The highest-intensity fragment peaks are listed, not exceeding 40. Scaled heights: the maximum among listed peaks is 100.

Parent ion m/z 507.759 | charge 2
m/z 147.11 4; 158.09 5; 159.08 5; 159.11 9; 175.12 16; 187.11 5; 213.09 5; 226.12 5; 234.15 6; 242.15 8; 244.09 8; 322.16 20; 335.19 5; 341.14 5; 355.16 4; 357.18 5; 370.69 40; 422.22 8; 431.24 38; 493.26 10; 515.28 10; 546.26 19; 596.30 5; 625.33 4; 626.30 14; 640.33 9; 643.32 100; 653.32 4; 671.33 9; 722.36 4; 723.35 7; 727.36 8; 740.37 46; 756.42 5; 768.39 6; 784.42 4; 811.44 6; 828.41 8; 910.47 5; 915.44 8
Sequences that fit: {"VSTSFASTSK": "confident"}
Share of listed intensity explained: 17%
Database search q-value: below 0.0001
Protein's organism: Equus caballus
Order not fixed by the main ion series: none
Annotated peaks: y5 at 493.26, y6 at 640.33, a2 at 159.11, y8 at 828.41, y7 at 727.36, y4 at 422.22, y9 at 915.44, y2 at 234.15, y3 at 335.19, b2 at 187.11, b4-H2O at 357.18, y1 at 147.11

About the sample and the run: The analysed material came from Equus caballus. Digestion was done with trypsin. Fragmented using HCD.